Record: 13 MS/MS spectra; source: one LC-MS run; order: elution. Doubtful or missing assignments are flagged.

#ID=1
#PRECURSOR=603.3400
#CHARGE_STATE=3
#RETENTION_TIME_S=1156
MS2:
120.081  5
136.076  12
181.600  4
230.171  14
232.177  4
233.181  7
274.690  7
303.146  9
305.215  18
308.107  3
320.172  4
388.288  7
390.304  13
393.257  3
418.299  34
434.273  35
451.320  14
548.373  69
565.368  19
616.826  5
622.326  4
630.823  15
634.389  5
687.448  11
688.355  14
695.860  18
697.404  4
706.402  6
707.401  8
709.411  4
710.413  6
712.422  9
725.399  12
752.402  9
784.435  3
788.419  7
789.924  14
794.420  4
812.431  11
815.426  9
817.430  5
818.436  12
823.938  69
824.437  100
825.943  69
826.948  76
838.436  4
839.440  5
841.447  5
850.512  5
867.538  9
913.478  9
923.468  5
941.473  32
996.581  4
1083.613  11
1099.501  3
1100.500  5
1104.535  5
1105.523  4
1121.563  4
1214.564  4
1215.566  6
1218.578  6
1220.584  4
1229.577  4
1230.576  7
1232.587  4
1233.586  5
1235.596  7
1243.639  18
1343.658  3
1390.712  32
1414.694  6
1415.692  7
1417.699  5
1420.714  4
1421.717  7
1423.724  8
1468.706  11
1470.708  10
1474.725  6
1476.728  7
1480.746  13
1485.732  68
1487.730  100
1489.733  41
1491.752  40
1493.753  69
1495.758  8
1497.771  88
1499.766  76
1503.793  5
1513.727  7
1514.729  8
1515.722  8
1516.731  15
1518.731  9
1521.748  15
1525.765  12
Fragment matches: y2 (548.373), y4(2+) (434.273), b1 (418.299), b5 (941.473), y8 (1390.712), b2 (565.368), y8(2+) (695.860), y7 (1243.639), intact tag (305.215), b7(2+) (630.823), y1 (451.320), a1 (390.304), b3 (725.399), imm Y (136.076), y3-NH3 (687.448), y6 (1083.613), b4 (812.431), y4 (867.538), a5 (913.478), y2(2+) (274.690), b6 (1104.535), y4-NH3 (850.512), imm F (120.081), b5-H2O (923.468), b4-H2O (794.420), a3 (697.404), y5 (996.581), y7(2+) (622.326), a4 (784.435)
Best match: [+304.2071]-LFC[+57.0215]SEYRPK[+304.2071]
Confidence: high
Monoisotopic mass: 1806.9948 Da; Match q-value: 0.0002

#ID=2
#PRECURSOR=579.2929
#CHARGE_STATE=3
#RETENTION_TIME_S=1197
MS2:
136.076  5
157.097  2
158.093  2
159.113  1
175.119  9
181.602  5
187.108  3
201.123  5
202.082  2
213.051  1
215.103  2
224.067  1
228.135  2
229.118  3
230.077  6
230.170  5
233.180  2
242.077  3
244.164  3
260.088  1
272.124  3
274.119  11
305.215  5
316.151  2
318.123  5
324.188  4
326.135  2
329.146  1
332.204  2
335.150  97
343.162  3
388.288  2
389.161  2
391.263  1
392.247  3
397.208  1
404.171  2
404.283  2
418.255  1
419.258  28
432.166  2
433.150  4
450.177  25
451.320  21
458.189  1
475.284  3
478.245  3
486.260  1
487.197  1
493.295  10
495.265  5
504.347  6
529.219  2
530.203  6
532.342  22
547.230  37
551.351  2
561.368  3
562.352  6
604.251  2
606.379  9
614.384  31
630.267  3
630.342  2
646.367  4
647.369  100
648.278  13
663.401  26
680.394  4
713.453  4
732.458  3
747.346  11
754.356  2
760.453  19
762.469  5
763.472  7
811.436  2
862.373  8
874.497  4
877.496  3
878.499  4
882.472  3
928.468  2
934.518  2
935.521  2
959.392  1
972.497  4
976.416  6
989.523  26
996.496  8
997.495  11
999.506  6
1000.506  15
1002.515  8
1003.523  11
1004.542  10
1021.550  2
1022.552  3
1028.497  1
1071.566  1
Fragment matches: b3 (647.369), y2 (335.150), y4 (547.230), b1 (419.258), b6 (989.523), y3 (450.177), b2 (532.342), b4 (760.453), y5 (648.278), y4(2+) (274.119), y6 (747.346), y1 (175.119), y7 (862.373), y8 (976.416), int(ND) (230.077), y4-NH3 (530.203), a2 (504.347), int(VT) (201.123), y2-NH3 (318.123), intact tag (305.215), b6-NH3 (972.497), b5 (874.497), y3-NH3 (433.150), int(DIN) (343.162), y5-H2O (630.267), int(ID) (229.118), int(DV-CO) (187.108), a4 (732.458), y4-H2O (529.219), int(DVT) (316.151), int(ND-CO) (202.082), y1-NH3 (158.093), y3-H2O (432.166), int(IN) (228.135), int(DV) (215.103), b3-NH3 (630.342), y8-NH3 (959.392), a1 (391.263), int(NDV) (329.146), b7-NH3 (1071.566), int(DIND) (458.189)
Best match: [+304.2071]-NIDINDVTPN[+0.9840]C[+57.0215]R
Confidence: high
Monoisotopic mass: 1734.8531 Da; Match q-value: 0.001; Source protein: 26S proteasome regulatory subunit 8 (Psmc5, P62196); Position in protein: 102-113; Taxon: Mus musculus

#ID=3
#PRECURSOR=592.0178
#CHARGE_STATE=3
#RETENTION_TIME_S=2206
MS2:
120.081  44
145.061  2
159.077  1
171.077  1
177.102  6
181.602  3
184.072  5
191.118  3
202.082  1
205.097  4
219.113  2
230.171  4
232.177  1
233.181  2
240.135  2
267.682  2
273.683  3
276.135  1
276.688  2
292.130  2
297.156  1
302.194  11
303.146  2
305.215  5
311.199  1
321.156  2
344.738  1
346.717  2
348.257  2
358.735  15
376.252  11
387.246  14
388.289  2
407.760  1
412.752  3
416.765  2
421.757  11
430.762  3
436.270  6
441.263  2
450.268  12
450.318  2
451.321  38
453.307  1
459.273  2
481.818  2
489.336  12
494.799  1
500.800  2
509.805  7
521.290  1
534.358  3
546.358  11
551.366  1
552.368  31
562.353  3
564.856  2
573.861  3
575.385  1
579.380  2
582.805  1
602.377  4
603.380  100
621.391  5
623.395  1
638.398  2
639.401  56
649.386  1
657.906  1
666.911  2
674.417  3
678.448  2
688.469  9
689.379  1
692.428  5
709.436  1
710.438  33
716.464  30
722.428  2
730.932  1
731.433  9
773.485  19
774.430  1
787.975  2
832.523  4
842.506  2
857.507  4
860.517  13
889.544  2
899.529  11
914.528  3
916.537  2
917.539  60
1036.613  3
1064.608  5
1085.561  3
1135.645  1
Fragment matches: b4 (603.380), b8 (917.539), y3 (639.401), imm F (120.081), y1 (451.321), y4 (710.438), y2 (552.368), b5 (716.464), b6 (773.485), b7 (860.517), b2 (489.336), b8-H2O (899.529), b3 (546.358), b1 (376.252), a5 (688.469), int(GF-CO) (177.102), b9 (1064.608), y4-H2O (692.428), intact tag (305.215), int(GSG-H2O) (184.072), y3-H2O (621.391), y5 (857.507), a7 (832.523), int(GF) (205.097), a9 (1036.613), y6 (914.528), int(FA-CO) (191.118), y2-H2O (534.358), a1 (348.257), a8 (889.544), y2(2+) (276.688), b7-H2O (842.506), int(FA) (219.113), y2-H2O(2+) (267.682), int(SGF) (292.130), int(GS) (145.061), y4-H2O(2+) (346.717), int(AS) (159.077), a4 (575.385), int(GFA) (276.135), b10 (1135.645), int(GSG) (202.082), y3-H2O(2+) (311.199)
Best match: [+304.2071]-ALGGLGSGFASTK[+304.2071]
Confidence: high
Monoisotopic mass: 1773.0282 Da; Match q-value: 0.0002; Source protein: Multifunctional protein CAD (Cad, B2RQC6); Position in protein: 559-571; Taxon: Mus musculus

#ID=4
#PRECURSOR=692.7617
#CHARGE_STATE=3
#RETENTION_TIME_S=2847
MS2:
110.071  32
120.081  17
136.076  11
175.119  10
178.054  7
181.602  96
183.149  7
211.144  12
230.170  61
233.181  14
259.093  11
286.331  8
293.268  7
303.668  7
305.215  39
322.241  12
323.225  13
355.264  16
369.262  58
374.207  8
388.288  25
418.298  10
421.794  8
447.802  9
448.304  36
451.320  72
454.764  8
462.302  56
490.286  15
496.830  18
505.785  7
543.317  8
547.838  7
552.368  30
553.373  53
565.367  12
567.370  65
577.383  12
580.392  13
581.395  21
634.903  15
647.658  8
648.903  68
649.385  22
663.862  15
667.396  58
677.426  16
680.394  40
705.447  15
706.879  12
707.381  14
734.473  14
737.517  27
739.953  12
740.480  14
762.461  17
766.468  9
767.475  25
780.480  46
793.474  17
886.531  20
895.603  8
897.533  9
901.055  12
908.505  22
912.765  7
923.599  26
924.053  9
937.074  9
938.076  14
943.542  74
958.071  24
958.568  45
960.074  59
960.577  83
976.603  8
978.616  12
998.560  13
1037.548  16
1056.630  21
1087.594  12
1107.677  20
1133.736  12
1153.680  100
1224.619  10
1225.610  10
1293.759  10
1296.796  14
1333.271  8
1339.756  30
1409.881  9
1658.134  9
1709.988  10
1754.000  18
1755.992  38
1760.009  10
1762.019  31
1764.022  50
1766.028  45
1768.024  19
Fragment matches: y7 (1153.680), y5 (943.542), y1 (451.320), b5(2+) (648.903), b4(2+) (567.370), y3 (667.396), b1(2+) (369.262), b2(2+) (462.302), y4 (780.480), intact tag (305.215), y8 (1339.756), y2 (552.368), b1 (737.517), b2 (923.599), y3-H2O (649.385), y6 (1056.630), b6(2+) (705.447), b5 (1296.796), b4 (1133.736), imm Y (136.076), b6 (1409.881), a2 (895.603), int(PLY) (374.207)
Best match: [+304.2071]-K[+304.2071]WPLYLS[+27.9949]TK[+304.2071]
Confidence: fairly high
Monoisotopic mass: 2075.2601 Da; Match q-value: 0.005; Source protein: Isocitrate dehydrogenase [NADP], mitochondrial (Idh2, P54071); Position in protein: 243-251; Taxon: Mus musculus

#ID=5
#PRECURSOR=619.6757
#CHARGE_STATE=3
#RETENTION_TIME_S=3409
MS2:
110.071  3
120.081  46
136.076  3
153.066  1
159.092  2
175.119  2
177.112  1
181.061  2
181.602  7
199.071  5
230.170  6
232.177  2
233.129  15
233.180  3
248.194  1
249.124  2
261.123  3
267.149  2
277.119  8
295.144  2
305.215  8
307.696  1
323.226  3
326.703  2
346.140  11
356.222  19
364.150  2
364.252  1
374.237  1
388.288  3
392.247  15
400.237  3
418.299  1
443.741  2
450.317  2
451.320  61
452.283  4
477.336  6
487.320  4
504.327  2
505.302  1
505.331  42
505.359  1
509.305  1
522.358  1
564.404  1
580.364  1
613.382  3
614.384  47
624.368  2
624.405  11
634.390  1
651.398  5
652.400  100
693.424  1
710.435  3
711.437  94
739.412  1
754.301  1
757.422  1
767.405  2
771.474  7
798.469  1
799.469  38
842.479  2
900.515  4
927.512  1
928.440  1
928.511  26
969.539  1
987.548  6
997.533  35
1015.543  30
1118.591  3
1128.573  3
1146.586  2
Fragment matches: b3 (652.400), y3 (711.437), y1 (451.320), y2 (614.384), imm F (120.081), b2 (505.331), b4 (799.469), b6-H2O (997.533), b6 (1015.543), b5 (928.511), y3(2+) (356.222), int(PY-CO) (233.129), b1 (392.247), a3 (624.405), int(FES-H2O) (346.140), intact tag (305.215), int(FE) (277.119), a4 (771.474), a2 (477.336), a6 (987.548), b2-H2O (487.320), a5 (900.515), b7-H2O (1128.573), imm Y (136.076), int(PY) (261.123), a7 (1118.591), int(FF-CO) (267.149), int(FE-CO) (249.124), y4 (842.479), int(FF) (295.144), b7 (1146.586), int(FES) (364.150), b3-H2O (634.390), a1 (364.252), y3-H2O (693.424), y2(2+) (307.696)
Best match: [+304.2071]-SIFFESMPYK[+304.2071]
Confidence: high
Monoisotopic mass: 1856.0039 Da; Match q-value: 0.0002

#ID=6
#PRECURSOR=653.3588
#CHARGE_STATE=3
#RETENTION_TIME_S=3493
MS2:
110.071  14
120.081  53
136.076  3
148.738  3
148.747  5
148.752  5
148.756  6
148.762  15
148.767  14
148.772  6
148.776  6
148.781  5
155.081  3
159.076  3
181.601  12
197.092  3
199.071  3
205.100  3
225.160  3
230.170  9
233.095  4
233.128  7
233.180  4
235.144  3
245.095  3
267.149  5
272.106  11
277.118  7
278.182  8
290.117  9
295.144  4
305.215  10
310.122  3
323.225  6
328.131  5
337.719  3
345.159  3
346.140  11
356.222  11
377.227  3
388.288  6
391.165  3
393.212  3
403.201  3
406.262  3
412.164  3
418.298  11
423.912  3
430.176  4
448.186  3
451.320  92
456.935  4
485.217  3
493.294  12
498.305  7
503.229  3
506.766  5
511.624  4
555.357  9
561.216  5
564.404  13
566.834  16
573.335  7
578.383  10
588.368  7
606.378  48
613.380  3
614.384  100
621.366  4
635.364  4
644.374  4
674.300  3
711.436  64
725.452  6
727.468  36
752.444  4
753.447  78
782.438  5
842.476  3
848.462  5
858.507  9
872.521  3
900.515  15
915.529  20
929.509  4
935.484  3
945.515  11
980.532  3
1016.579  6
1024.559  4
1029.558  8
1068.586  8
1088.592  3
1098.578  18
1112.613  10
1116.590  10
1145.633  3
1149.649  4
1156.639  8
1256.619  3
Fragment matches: y2 (614.384), y1 (451.320), b4 (753.447), y3 (711.436), imm F (120.081), b3 (606.378), b7-H2O (1098.578), b5 (900.515), b2 (493.294), y3(2+) (356.222), b7 (1116.590), intact tag (305.215), a3 (578.383), b6 (1029.558), int(FE) (277.118), b3-H2O (588.368), a4 (725.452), int(FF-CO) (267.149), int(FF) (295.144), y5 (929.509), imm Y (136.076), y4 (842.476), a5 (872.521), a7 (1088.592), b1 (406.262)
Best match: [+304.2071]-TSIFFESMPYK[+304.2071]
Confidence: high
Monoisotopic mass: 1957.0516 Da; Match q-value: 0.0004

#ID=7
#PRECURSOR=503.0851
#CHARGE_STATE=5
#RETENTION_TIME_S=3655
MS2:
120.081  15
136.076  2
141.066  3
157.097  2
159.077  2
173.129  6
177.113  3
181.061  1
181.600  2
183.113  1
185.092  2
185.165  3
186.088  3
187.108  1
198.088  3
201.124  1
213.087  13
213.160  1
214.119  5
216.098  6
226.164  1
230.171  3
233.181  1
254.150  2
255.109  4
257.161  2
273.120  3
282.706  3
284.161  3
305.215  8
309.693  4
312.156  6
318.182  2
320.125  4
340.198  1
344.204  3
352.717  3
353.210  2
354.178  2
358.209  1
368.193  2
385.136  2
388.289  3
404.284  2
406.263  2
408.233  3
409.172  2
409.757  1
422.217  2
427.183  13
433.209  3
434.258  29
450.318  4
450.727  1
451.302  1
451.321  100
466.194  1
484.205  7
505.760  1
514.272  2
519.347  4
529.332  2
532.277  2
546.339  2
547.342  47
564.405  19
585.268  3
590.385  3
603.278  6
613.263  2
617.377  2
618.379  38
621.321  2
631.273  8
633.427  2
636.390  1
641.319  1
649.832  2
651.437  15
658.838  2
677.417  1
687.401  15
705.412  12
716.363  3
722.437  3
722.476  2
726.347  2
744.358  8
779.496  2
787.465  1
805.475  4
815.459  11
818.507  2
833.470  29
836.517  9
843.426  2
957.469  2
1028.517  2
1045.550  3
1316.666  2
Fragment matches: y1 (451.321), b2 (547.342), b3 (618.379), b1 (434.258), b5 (833.470), y2 (564.405), y3 (651.437), imm F (120.081), b4-H2O (687.401), int(PDVD) (427.183), int(PD) (213.087), b4 (705.412), b5-H2O (815.459), y6 (836.517), int(PDVDGF) (631.273), intact tag (305.215), int(PDVDG) (484.205), int(PDV) (312.156), int(SQ) (216.098), int(SL-CO) (173.129), int(VGG) (214.119), int(DGF) (320.125), a2 (519.347), a5 (805.475), b7 (1045.550), int(SQ-H2O) (198.088), int(AS-H2O) (141.066), int(GGAS) (273.120), y2(2+) (282.706), int(DGFL) (433.209), int(LV-CO) (185.165), int(GGA) (186.088), a3 (590.385), y5 (779.496), a1 (406.263), int(VG) (157.097), b2-H2O (529.332), int(AS) (159.077), y6-H2O (818.507), b10 (1316.666), y3-H2O (633.427), int(PD-CO) (185.092), y4 (722.476), int(GFL) (318.182), b7-NH3 (1028.517), a4 (677.417), y1(2+) (226.164), y6-H2O(2+) (409.757), int(LV) (213.160), int(SL) (201.124), int(SL-H2O) (183.113)
Best match: [+304.2071]-ELASQPDVDGFLVGGASLK[+304.2071]
Confidence: high
Monoisotopic mass: 2510.3877 Da; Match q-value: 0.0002; Source protein: Triosephosphate isomerase (Tpi1, P17751); Position in protein: 220-238; Taxon: Mus musculus

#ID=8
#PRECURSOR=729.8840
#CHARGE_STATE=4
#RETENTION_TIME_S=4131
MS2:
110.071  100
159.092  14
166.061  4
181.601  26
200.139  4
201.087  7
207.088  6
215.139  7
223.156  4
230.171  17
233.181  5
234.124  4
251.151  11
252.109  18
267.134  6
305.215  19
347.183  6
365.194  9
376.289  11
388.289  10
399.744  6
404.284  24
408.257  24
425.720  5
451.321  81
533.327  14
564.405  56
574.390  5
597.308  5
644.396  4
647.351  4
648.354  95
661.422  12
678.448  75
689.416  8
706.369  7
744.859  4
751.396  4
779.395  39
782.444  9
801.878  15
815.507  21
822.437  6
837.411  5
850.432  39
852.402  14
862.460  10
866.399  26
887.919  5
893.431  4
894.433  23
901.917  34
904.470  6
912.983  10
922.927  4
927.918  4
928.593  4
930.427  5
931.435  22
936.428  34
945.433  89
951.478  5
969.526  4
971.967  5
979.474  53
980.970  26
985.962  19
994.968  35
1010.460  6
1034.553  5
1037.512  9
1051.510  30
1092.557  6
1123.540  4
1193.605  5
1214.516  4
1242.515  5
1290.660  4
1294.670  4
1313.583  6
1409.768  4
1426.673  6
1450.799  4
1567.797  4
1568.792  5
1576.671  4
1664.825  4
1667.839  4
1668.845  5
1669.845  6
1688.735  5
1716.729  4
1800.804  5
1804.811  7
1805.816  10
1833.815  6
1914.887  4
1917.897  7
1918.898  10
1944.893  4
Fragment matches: imm H (110.071), b3 (648.354), y1 (451.321), y3 (678.448), y2 (564.405), b6 (979.474), b5 (850.432), b4 (779.395), y4(2+) (408.257), b1 (404.284), y4 (815.507), intact tag (305.215), int(HN) (252.109), b2 (533.327), y3-NH3 (661.422), a1 (376.289), int(LH) (251.151), y12(2+) (862.460), y13(2+) (912.983), y11(2+) (782.444), int(LHN) (365.194), int(AE) (201.087), int(LT) (215.139), y13-NH3(2+) (904.470), b7 (1092.557), y4-NH3(2+) (399.744), a5 (822.437), a6 (951.478), b8 (1193.605), y14(2+) (969.526), y10 (1450.799), int(LH-CO) (223.156), y5 (928.593), a4 (751.396)
Best match: [+304.2071]-VEDMAELTC[+57.0215]LNEASVLHNLK[+304.2071] with a sodium ion in place of a proton (+21.982 Da) (unlocalised)
Confidence: fairly high

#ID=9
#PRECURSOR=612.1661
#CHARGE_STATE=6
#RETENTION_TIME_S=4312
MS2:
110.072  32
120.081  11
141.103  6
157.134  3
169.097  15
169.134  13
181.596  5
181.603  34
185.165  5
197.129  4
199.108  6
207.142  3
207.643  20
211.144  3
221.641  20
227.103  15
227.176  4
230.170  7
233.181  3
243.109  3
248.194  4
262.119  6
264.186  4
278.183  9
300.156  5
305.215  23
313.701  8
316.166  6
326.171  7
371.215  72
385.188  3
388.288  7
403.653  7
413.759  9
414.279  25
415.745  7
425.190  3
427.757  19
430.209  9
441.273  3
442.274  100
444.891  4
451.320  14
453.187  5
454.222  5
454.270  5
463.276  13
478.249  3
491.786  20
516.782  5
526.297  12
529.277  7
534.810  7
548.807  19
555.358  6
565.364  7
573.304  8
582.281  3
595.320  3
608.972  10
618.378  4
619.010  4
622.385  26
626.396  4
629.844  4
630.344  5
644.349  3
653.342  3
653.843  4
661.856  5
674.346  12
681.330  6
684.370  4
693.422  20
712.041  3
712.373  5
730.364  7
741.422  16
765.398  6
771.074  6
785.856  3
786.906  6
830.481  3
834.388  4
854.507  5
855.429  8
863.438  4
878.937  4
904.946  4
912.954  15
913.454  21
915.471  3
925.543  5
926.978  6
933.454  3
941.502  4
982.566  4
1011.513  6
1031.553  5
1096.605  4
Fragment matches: no ion series assigned
Best match: unknown

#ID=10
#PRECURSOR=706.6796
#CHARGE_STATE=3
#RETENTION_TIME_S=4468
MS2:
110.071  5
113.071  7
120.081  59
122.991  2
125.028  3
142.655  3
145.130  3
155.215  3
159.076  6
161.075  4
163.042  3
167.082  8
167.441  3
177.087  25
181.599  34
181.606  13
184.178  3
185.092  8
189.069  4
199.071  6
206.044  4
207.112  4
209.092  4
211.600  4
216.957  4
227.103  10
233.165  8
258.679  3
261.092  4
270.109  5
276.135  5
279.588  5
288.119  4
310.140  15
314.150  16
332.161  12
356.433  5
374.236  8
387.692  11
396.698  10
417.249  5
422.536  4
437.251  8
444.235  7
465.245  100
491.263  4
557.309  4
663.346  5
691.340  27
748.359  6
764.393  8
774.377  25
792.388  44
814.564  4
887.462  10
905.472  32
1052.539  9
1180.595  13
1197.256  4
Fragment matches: b1 (465.245), imm F (120.081), b4 (792.388), b5 (905.472), b3 (691.340), b4-H2O (774.377), y2 (177.087), int(PSF-H2O) (314.150), b7 (1180.595), int(PSF) (332.161), int(PE) (227.103), b5-H2O (887.462), b6 (1052.539), a4 (764.393), int(PS) (185.092), int(PS-H2O) (167.082), a1 (437.251), y2-H2O (159.076), a3 (663.346), int(FQ) (276.135), y3-H2O (288.119), int(GM-CO) (161.075), int(ME) (261.092), int(GM) (189.069), int(PE-H2O) (209.092)
Best match: [+304.2071]-C[+57.0215]PETLFQPSFIGMESA
Confidence: fairly high
Monoisotopic mass: 2117.0134 Da; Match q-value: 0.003

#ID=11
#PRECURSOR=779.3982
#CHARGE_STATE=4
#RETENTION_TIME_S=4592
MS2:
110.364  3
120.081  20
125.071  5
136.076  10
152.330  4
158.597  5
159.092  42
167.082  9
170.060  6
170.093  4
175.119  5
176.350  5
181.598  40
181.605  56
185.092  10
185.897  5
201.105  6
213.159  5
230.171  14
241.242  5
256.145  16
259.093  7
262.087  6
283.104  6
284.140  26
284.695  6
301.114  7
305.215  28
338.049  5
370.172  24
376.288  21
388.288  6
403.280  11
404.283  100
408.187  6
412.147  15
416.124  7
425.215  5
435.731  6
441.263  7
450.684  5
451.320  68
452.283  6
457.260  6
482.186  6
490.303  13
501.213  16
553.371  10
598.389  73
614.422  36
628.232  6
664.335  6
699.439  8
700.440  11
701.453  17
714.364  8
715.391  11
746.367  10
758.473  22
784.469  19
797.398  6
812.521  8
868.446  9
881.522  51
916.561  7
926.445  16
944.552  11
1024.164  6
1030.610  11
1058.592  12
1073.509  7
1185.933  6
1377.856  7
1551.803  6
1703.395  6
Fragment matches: b1 (404.283), y2 (598.389), y1 (451.320), y4 (881.522), imm W (159.092), b3 (614.422), intact tag (305.215), int(PW) (284.140), int(PSAN) (370.172), b5 (758.473), a1 (376.288), imm F (120.081), y3 (784.469), b4 (701.453), int(PW-CO) (256.145), int(PSANM) (501.213), b7 (1058.592), b6 (944.552), int(PS) (185.092), int(PS-H2O) (167.082), y4(2+) (441.263), a6 (916.561), int(NM[+15.9949]) (262.087)
Best match: [+304.2071]-VPISGWNGDNM[+15.9949]LEPSANMPWFK[+304.2071]
Confidence: medium
Alternative assignments: [+304.2071]-VPISGWNGDNMLEPSANM[+15.9949]PWFK[+304.2071] (very low)
These differ only in where the modification sits.
Source protein: Elongation factor 1-alpha 1 (Eef1a1, P10126); Position in protein: 191-212; Taxon: Mus musculus

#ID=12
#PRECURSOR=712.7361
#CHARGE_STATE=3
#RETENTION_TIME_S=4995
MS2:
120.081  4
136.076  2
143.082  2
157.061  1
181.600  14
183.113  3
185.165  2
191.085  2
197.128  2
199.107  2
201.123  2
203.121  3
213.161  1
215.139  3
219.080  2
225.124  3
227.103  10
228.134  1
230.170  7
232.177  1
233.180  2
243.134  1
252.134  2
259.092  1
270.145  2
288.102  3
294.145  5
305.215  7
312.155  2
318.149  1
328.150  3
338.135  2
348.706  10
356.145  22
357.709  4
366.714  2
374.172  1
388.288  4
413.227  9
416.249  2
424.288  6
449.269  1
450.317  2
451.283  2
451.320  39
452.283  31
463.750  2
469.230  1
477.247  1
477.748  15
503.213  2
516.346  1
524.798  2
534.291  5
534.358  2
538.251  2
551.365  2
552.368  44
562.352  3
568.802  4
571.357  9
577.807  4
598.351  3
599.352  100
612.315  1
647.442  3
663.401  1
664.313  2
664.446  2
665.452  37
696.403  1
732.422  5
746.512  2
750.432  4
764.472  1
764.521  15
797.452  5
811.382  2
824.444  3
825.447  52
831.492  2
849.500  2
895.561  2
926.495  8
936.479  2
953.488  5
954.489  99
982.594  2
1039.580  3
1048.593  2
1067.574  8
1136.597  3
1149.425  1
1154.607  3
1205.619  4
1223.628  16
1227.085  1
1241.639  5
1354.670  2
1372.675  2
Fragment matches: b2 (599.352), b5 (954.489), b4 (825.447), y2 (552.368), y1 (451.320), y3 (665.452), b1 (452.283), int(PEE) (356.145), b8-H2O (1223.628), y4 (764.521), int(PE) (227.103), a2 (571.357), b6 (1067.574), a5 (926.495), intact tag (305.215), a1 (424.288), b8 (1241.639), a4 (797.452), imm F (120.081), b7-H2O (1136.597), b7 (1154.607), y3-H2O (647.442), int(LT) (215.139), int(EI-H2O) (225.124), a6 (1039.580), int(IS-H2O) (183.113), int(PEE-H2O) (338.135), int(PE-CO) (199.107), int(LT-H2O) (197.128), y5 (895.561), int(IS) (201.123), y2-H2O (534.358), int(SM) (219.080), int(FPEE) (503.213), b9 (1372.675), int(SM-CO) (191.085), y6 (982.594), y4-H2O (746.512), int(VL-CO) (185.165), b5-H2O (936.479), b9-H2O (1354.670), int(PEEI) (469.230), int(SMV) (318.149), int(EI) (243.134), b3 (696.403), int(VL) (213.161), int(EE) (259.092), int(FPE) (374.172)
Best match: [+304.2071]-FFPEEISSMVLTK[+304.2071]
Confidence: high
Monoisotopic mass: 2135.1834 Da; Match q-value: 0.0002

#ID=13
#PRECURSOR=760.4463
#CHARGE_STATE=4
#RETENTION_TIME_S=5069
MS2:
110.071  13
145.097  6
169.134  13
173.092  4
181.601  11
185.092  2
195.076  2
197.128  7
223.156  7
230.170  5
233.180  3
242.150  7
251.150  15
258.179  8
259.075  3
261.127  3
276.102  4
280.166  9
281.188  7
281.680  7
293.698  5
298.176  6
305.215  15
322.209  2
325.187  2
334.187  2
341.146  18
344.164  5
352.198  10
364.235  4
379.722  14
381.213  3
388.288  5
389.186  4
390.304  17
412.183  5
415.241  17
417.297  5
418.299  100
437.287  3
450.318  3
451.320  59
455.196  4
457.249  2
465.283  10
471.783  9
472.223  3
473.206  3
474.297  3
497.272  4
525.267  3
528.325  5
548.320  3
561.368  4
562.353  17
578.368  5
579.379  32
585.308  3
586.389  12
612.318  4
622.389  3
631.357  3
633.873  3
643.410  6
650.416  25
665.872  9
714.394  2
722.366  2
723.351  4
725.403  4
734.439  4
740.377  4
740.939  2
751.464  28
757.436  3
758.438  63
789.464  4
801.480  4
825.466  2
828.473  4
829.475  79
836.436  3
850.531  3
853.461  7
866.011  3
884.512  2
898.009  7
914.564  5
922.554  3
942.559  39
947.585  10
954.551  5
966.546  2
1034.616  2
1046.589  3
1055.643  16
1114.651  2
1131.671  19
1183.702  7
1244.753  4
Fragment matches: b1 (418.299), b6 (829.475), b5 (758.438), y1 (451.320), b7 (942.559), y2 (579.379), y4 (751.464), y3 (650.416), y8 (1131.671), int(PAGD) (341.146), y2-NH3 (562.353), a1 (390.304), b8 (1055.643), int(IH) (251.150), intact tag (305.215), imm H (110.071), int(PV-CO) (169.134), b3 (586.389), int(ITIH) (465.283), y6 (947.585), int(TIH) (352.198), int(LPS-H2O) (280.166), b14(2+) (898.009), int(IH-CO) (223.156), y2-NH3(2+) (281.680), b9 (1183.702), int(PV) (197.128), int(LQ) (242.150), int(TA-CO) (145.097), b4 (643.410), int(LPS) (298.176), a7 (914.564), b15(2+) (954.551), int(PAGDA) (412.183), a6 (801.480), int(QM[+15.9949]) (276.102), int(LQM[+15.9949]) (389.186), y2-H2O (561.368), int(IHL) (364.235), int(TA) (173.092), y12-H2O(2+) (789.464), y9 (1244.753), y4-NH3 (734.439), int(PVTAQ) (497.272), int(PAGDAL) (525.267), int(PSPV) (381.213), y6(2+) (474.297), y5 (850.531), b17(2+) (1046.589), int(M[+15.9949]I) (261.127), int(PS) (185.092), y7 (1034.616), int(TIH-H2O) (334.187), y8-NH3 (1114.651)
Best match: [+304.2071]-LPAGDALLQM[+15.9949]ITIHLPSPVTAQK[+304.2071]
Confidence: high
Monoisotopic mass: 3037.7495 Da; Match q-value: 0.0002; Source protein: Elongation factor 2 (Eef2, P58252); Position in protein: 344-366; Taxon: Mus musculus

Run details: Biological source: Mus musculus. Sample conditions: multiplex: pooled TMTpro-16plex channels of mixed experimental conditions. The proteins had been digested by trypsin. Mass spectrometer: Orbitrap Eclipse. Fragmentation method: HCD.